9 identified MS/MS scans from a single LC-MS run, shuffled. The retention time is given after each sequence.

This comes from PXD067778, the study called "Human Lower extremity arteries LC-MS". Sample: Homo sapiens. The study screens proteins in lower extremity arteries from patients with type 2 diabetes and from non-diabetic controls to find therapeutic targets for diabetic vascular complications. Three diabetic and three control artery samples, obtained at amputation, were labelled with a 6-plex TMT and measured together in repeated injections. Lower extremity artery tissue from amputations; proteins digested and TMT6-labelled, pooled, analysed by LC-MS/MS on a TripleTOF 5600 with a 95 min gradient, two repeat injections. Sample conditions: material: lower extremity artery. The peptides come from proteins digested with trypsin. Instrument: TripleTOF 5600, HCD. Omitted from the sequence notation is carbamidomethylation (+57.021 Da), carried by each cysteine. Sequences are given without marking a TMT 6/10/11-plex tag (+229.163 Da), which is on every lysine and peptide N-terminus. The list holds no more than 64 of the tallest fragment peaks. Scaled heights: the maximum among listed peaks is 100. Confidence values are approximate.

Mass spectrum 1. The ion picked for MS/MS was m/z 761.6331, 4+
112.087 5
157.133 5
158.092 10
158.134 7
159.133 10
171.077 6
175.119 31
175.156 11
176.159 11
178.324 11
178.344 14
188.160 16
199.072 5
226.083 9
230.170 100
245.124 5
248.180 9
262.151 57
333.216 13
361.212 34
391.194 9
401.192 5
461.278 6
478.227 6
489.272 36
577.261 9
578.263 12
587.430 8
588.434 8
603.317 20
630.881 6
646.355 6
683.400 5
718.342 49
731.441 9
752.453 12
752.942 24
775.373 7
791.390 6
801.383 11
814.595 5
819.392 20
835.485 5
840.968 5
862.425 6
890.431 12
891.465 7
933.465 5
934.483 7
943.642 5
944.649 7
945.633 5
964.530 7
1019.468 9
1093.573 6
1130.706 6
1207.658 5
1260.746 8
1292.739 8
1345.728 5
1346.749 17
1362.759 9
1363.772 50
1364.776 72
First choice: MQNDTAENETTEKEEKSESR
Confidence in the match: very strong
Interpreted peaks: [(175.12, "y1"), (262.15, "y2"), (391.19, "y3"), (478.23, "y4"), (835.49, "y5"), (964.53, "y6"), (1093.57, "y7"), (840.97, "y10(2+)"), (361.21, "b1"), (489.27, "b2"), (603.32, "b3"), (718.34, "b4"), (819.39, "b5"), (890.43, "b6"), (1019.47, "b7"), (158.09, "y1-NH3"), (245.12, "y2-NH3"), (801.38, "b5-H2O"), (333.22, "a1"), (461.28, "a2"), (791.39, "a5"), (112.09, "imm R-NH3"), (230.17, "intact tag")]
RT (min): 36.9

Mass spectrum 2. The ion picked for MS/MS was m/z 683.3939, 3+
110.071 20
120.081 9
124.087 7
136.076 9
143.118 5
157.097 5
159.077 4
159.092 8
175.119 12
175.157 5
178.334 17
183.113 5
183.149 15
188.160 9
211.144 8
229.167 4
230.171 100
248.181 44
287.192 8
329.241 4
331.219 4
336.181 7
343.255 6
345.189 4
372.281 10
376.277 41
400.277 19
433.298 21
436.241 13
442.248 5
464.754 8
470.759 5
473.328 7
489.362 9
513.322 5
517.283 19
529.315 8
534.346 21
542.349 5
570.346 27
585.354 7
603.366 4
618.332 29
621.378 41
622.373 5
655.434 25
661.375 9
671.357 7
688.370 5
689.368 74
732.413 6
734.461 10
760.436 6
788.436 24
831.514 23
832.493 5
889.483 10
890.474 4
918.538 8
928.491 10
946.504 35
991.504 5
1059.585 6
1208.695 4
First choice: TADTAVTGLASPLSTGK
Confidence in the match: very strong
Interpreted peaks: [(376.28, "y1"), (433.30, "y2"), (534.35, "y3"), (621.38, "y4"), (734.46, "y5"), (831.51, "y6"), (331.22, "b1"), (517.28, "b3"), (618.33, "b4"), (689.37, "b5"), (788.44, "b6"), (889.48, "b7"), (946.50, "b8"), (1059.59, "b9"), (603.37, "y4-H2O"), (671.36, "b5-H2O"), (928.49, "b8-H2O"), (661.38, "a5"), (760.44, "a6"), (159.08, "internal-TG"), (183.15, "internal-PL-CO"), (211.14, "internal-PL"), (230.17, "intact tag")]
RT (min): 62.7

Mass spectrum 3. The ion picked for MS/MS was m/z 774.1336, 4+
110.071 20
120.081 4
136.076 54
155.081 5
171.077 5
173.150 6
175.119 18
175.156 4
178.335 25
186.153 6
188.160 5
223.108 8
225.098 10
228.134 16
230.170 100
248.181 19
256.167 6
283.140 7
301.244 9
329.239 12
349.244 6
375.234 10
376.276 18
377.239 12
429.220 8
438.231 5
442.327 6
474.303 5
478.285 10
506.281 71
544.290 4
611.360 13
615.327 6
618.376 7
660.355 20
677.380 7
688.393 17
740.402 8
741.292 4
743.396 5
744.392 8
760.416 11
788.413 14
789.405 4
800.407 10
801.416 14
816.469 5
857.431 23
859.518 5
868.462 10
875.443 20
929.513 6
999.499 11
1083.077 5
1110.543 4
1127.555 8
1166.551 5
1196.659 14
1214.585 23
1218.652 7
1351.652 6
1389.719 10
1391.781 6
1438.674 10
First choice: FEPGQSYAGVVQYSHSQMQEHVSLR
Confidence in the match: very strong
Interpreted peaks: [(175.12, "y1"), (375.23, "y3"), (474.30, "y4"), (611.36, "y5"), (740.40, "y6"), (868.46, "y7"), (999.50, "y8"), (1127.56, "y9"), (1214.59, "y10"), (1351.65, "y11"), (1438.67, "y12"), (377.24, "b1"), (506.28, "b2"), (660.36, "b4"), (788.41, "b5"), (875.44, "b6"), (1166.55, "b9"), (1110.54, "y9-NH3"), (857.43, "b6-H2O"), (349.24, "a1"), (478.29, "a2"), (760.42, "a5"), (155.08, "internal-PG"), (225.10, "internal-SH"), (228.13, "internal-VQ"), (256.17, "internal-GVV"), (283.14, "internal-PGQ"), (110.07, "imm H"), (120.08, "imm F"), (136.08, "imm Y"), (230.17, "intact tag")]
RT (min): 61.9

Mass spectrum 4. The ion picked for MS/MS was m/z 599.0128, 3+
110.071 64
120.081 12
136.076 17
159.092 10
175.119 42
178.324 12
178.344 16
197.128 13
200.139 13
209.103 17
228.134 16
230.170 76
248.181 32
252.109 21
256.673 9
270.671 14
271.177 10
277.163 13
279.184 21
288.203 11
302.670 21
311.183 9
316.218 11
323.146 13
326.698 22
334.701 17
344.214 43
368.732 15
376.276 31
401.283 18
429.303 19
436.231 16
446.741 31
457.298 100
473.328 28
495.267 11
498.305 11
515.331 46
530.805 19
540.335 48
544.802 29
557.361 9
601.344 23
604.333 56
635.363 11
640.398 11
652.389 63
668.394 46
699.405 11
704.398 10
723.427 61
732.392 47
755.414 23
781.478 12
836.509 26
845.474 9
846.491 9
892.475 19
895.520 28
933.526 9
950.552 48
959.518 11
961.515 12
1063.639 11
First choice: NLM[Oxidation]QLNLAHNILR
Confidence in the match: very strong
Interpreted peaks: [(175.12, "y1"), (288.20, "y2"), (401.28, "y3"), (515.33, "y4"), (652.39, "y5"), (326.70, "y5(2+)"), (723.43, "y6"), (836.51, "y7"), (950.55, "y8"), (1063.64, "y9"), (344.21, "b1"), (457.30, "b2"), (604.33, "b3"), (732.39, "b4"), (845.47, "b5"), (959.52, "b6"), (271.18, "y2-NH3"), (498.31, "y4-NH3"), (635.36, "y5-NH3"), (933.53, "y8-NH3"), (540.34, "b3-CH4SO"), (668.39, "b4-CH4SO"), (781.48, "b5-CH4SO"), (895.52, "b6-CH4SO"), (316.22, "a1"), (429.30, "a2"), (704.40, "a4"), (200.14, "internal-LN-CO"), (209.10, "internal-AH"), (228.13, "internal-LN"), (252.11, "internal-HN"), (323.15, "internal-AHN"), (436.23, "internal-NLAH"), (110.07, "imm H"), (230.17, "intact tag")]
RT (min): 61.0

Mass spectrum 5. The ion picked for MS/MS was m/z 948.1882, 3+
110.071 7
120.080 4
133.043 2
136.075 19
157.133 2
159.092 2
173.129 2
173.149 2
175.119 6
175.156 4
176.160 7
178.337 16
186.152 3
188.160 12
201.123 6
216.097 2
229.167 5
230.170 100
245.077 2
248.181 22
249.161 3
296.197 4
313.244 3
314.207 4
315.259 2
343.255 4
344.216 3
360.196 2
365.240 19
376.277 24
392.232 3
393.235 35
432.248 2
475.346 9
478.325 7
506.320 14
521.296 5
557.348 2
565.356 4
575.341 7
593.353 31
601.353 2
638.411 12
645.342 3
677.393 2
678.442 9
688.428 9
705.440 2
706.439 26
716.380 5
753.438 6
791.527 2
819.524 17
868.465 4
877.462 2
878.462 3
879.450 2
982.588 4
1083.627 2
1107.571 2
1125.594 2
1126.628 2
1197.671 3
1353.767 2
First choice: YISLIYTNYEAGKDDYVK
Confidence in the match: very strong
Interpreted peaks: [(376.28, "y1"), (475.35, "y2"), (638.41, "y3"), (753.44, "y4"), (868.47, "y5"), (1353.77, "y8"), (677.39, "y8(2+)"), (393.24, "b1"), (506.32, "b2"), (593.35, "b3"), (706.44, "b4"), (819.52, "b5"), (982.59, "b6"), (1083.63, "b7"), (1197.67, "b8"), (575.34, "b3-H2O"), (688.43, "b4-H2O"), (365.24, "a1"), (478.33, "a2"), (565.36, "a3"), (678.44, "a4"), (791.53, "a5"), (173.13, "internal-IS-CO"), (201.12, "internal-IS"), (216.10, "internal-TN"), (296.20, "internal-ISL-H2O"), (314.21, "internal-ISL"), (601.35, "internal-AGKD"), (645.34, "internal-GKDD"), (136.08, "imm Y"), (230.17, "intact tag")]
RT (min): 74.5

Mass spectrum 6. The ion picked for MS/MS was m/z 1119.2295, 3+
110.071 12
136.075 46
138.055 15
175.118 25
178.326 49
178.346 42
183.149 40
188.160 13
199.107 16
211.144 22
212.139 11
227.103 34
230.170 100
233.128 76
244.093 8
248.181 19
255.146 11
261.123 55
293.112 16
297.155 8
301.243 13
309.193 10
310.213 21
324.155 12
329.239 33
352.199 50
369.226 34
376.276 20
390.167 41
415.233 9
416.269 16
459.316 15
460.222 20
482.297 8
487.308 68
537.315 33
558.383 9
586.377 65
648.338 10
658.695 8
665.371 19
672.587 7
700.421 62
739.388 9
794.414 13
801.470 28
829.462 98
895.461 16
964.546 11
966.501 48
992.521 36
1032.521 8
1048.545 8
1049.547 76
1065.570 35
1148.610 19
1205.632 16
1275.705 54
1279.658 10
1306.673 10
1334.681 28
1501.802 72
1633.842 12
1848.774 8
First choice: VSAVNEYGVGEPYEMPEPIVATEQPAPPR
Confidence in the match: very strong
Interpreted peaks: [(175.12, "y1"), (369.23, "y3"), (537.32, "y5"), (665.37, "y6"), (794.41, "y7"), (895.46, "y8"), (966.50, "y9"), (1065.57, "y10"), (1275.71, "y12"), (1501.80, "y14"), (329.24, "b1"), (416.27, "b2"), (487.31, "b3"), (586.38, "b4"), (700.42, "b5"), (829.46, "b6"), (992.52, "b7"), (1049.55, "b8"), (1148.61, "b9"), (1205.63, "b10"), (1334.68, "b11"), (255.15, "y2-NH3"), (352.20, "y3-NH3"), (1048.55, "y10-NH3"), (1032.52, "b8-NH3"), (301.24, "a1"), (459.32, "a3"), (558.38, "a4"), (801.47, "a6"), (183.15, "internal-PI-CO"), (199.11, "internal-EP-CO"), (211.14, "internal-PI"), (227.10, "internal-EP"), (233.13, "internal-PY-CO"), (244.09, "internal-NE"), (261.12, "internal-PY"), (293.11, "internal-EY"), (297.16, "internal-QPA"), (310.21, "internal-PIV"), (324.16, "internal-PEP"), (390.17, "internal-EPY"), (482.30, "internal-PIVAT"), (136.08, "imm Y"), (230.17, "intact tag")]
RT (min): 74.5

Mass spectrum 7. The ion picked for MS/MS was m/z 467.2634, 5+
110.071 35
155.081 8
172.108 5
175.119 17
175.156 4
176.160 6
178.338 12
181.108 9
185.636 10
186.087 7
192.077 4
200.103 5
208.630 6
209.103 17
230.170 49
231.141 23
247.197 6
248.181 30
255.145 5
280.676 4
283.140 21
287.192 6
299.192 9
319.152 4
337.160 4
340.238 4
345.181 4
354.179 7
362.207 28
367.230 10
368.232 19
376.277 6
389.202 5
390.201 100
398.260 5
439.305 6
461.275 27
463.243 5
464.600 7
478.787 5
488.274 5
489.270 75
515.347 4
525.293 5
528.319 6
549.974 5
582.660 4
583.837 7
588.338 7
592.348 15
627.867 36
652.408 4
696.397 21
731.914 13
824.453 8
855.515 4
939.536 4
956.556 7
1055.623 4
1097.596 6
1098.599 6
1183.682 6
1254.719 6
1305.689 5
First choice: CVVPGQAHAQVTWHKR
Confidence in the match: very strong
Interpreted peaks: [(175.12, "y1"), (855.52, "y4"), (956.56, "y5"), (478.79, "y5(2+)"), (1055.62, "y6"), (528.32, "y6(2+)"), (1183.68, "y7"), (592.35, "y7(2+)"), (1254.72, "y8"), (627.87, "y8(2+)"), (696.40, "y9(2+)"), (464.60, "y9(3+)"), (731.91, "y10(2+)"), (488.27, "y10(3+)"), (824.45, "y12(2+)"), (549.97, "y12(3+)"), (390.20, "b1"), (489.27, "b2"), (588.34, "b3"), (515.35, "y2-NH3"), (652.41, "y3-NH3"), (939.54, "y5-NH3"), (583.84, "y7-NH3(2+)"), (362.21, "a1"), (461.28, "a2"), (155.08, "internal-PG"), (172.11, "internal-QA-CO"), (181.11, "internal-AH-CO"), (186.09, "internal-GQ"), (200.10, "internal-QA"), (209.10, "internal-AH"), (283.14, "internal-PGQ"), (337.16, "internal-QAH"), (354.18, "internal-PGQA"), (110.07, "imm H"), (230.17, "intact tag")]
RT (min): 36.6

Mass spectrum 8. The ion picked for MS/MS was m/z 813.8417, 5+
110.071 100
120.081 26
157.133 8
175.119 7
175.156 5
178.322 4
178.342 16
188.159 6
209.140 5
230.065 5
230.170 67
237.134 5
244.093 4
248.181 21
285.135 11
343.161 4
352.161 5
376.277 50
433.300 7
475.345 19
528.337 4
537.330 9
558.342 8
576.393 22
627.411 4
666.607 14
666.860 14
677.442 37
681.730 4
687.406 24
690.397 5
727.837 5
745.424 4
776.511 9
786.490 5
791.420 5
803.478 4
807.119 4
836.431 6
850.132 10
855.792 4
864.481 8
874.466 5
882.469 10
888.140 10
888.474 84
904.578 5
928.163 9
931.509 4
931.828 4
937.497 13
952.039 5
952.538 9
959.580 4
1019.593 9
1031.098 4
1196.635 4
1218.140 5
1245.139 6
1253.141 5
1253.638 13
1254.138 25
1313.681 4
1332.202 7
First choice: GKWERPFEVKDTEEEDFHVDQVTTVK
Confidence in the match: very strong
Interpreted peaks: [(376.28, "y1"), (475.35, "y2"), (576.39, "y3"), (677.44, "y4"), (776.51, "y5"), (904.58, "y6"), (1019.59, "y7"), (959.58, "b4"), (558.34, "b5(2+)"), (687.41, "b11(3+)"), (807.12, "b14(3+)"), (850.13, "b15(3+)"), (1332.20, "b16(2+)"), (888.47, "b16(3+)"), (937.50, "b17(3+)"), (209.14, "internal-HV-CO"), (237.13, "internal-HV"), (244.09, "internal-DQ"), (285.14, "internal-FH"), (343.16, "internal-VDQ"), (352.16, "internal-HVD"), (110.07, "imm H"), (120.08, "imm F"), (230.17, "intact tag")]
RT (min): 62.8

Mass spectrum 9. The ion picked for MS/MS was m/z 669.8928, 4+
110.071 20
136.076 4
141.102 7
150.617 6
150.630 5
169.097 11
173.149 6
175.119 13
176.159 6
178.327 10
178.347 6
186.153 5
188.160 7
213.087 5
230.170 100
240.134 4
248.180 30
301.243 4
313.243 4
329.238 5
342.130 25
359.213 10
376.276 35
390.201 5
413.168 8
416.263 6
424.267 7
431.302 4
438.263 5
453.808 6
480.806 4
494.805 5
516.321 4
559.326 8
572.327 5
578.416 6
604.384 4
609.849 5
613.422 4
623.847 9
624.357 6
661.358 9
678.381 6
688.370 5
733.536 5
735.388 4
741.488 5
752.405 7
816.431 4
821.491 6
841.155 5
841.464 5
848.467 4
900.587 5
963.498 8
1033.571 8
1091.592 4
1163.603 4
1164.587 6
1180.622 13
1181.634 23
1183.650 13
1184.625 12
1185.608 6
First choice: CKQLEEEQQALQKK
Confidence in the match: very strong
Interpreted peaks: [(376.28, "y1"), (733.54, "y2"), (431.30, "y3(2+)"), (390.20, "b1"), (438.26, "b3(2+)"), (494.81, "b4(2+)"), (559.33, "b5(2+)"), (623.85, "b6(2+)"), (688.37, "b7(2+)"), (752.41, "b8(2+)"), (816.43, "b9(2+)"), (230.17, "intact tag")]
RT (min): 50.0